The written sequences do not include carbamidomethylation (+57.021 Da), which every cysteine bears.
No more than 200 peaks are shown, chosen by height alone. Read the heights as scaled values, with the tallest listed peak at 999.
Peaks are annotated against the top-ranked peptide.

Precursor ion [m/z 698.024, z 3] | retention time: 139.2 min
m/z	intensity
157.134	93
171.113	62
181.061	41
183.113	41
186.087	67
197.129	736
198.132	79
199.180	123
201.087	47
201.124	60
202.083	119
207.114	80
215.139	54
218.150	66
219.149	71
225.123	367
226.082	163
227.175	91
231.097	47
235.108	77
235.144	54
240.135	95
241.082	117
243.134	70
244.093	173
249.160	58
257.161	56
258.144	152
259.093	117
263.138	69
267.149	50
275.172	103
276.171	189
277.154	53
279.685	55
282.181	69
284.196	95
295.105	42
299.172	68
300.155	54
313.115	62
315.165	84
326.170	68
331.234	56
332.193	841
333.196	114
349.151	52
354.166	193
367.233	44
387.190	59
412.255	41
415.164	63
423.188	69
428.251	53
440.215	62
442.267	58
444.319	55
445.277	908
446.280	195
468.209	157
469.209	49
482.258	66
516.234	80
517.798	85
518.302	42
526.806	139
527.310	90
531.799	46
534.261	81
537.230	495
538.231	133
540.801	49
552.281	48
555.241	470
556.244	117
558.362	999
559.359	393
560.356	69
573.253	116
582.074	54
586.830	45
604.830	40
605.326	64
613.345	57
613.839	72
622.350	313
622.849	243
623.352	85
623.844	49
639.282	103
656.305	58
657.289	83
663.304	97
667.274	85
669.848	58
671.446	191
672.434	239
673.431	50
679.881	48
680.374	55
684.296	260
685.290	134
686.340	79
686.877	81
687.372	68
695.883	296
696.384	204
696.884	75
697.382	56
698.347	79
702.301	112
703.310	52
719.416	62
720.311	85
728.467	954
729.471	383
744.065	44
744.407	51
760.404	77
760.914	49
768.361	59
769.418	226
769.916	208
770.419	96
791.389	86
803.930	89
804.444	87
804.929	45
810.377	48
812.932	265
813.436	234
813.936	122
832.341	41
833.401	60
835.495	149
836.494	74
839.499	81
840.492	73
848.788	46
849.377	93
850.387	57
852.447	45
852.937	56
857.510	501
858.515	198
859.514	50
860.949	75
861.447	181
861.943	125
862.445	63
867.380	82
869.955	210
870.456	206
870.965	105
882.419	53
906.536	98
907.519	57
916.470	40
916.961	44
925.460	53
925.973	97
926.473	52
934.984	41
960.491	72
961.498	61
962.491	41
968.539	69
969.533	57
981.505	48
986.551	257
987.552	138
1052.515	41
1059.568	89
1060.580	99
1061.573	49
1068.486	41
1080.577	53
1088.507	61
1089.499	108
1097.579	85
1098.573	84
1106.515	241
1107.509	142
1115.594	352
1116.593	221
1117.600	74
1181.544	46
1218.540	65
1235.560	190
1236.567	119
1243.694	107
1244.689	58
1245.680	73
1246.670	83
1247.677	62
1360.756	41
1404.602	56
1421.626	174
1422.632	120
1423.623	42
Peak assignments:
275.172	y2
332.193	y3
445.277	y4
558.362	y5
279.685	y5++
671.446	y6
728.467	y7
857.510	y8
986.551	y9
1115.594	y10
1243.694	y11
622.350	y11++
695.883	y12++
769.418	y13++
812.932	y14++
869.955	y15++
225.123	b2
354.166	b3
468.209	b4
555.241	b5
849.377	b7
1106.515	b9
1235.560	b10
1421.626	b12
257.161	y2-H2O
258.144	y2-NH3
315.165	y3-NH3
428.251	y4-NH3
839.499	y8-H2O
968.539	y9-H2O
1097.579	y10-H2O
613.345	y11-H2O++
613.839	y11-NH3++
686.877	y12-H2O++
803.930	y14-H2O++
860.949	y15-H2O++
861.447	y15-NH3++
207.114	b2-H2O
537.230	b5-H2O
684.296	b6-H2O
1088.507	b9-H2O
1089.499	b9-NH3
1218.540	b10-NH3
1404.602	b12-NH3
197.129	a2
326.170	a3
440.215	a4
171.113	GI internal
186.087	GQ internal
199.180	II-CO internal
202.083	NS internal
215.139	LE-CO internal
226.082	EN-H2O internal
227.175	II internal
231.097	EE-CO internal
235.108	SF internal
241.082	EE-H2O internal
243.134	LE internal
244.093	EN internal
259.093	EE internal
276.171	FK internal
284.196	GII internal
299.172	LGQ internal
300.155	EGI internal
349.151	NSF internal
387.190	KEE internal
412.255	ILGQ internal
516.234	KEEE internal
552.281	FFKE internal
198.132	a2 isotope
333.196	y3 isotope
446.280	y4 isotope
469.209	b4 isotope
538.231	b5-H2O isotope
556.244	b5 isotope
622.849	y11++ isotope
623.352	y11++ 2nd isotope
687.372	y12-H2O++ isotope
696.384	y12++ isotope
696.884	y12++ 2nd isotope
697.382	y12++ 3rd isotope
729.471	y7 isotope
769.916	y13++ isotope
770.419	y13++ 2nd isotope
813.436	y14++ isotope
813.936	y14++ 2nd isotope
850.387	b7 isotope
858.515	y8 isotope
859.514	y8 2nd isotope
861.943	y15-NH3++ isotope
862.445	y15-NH3++ 2nd isotope
870.456	y15++ isotope
870.965	y15++ 2nd isotope
987.552	y9 isotope
1098.573	y10-H2O isotope
1107.509	b9 isotope
1116.593	y10 isotope
1117.600	y10 2nd isotope
1236.567	b10 isotope
1244.689	y11 isotope
1422.632	b12 isotope
1423.623	b12 2nd isotope
Top hit: (-17.03)-QLENSFFKEEEGIILGQK (very high)
Formula: C95H146N22O31; Calculated mass: 2091.0524 Da; Source protein: Histidinol dehydrogenase (hisD, O66976); Protein's organism: Aquifex aeolicus; Measured neutral mass: 2091.050 Da

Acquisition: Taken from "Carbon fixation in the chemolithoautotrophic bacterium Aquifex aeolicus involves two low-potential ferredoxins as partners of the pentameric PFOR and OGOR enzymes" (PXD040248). In terms of species, the sample is from Aquifex aeolicus. Recorded for this sample: strain: VF5; material: cells; medium: SME mineral medium with H2/CO2 and thiosulfate; time: late exponential phase; extract: soluble fraction. Digestion protease: trypsin. Instrument: Q Exactive, HCD.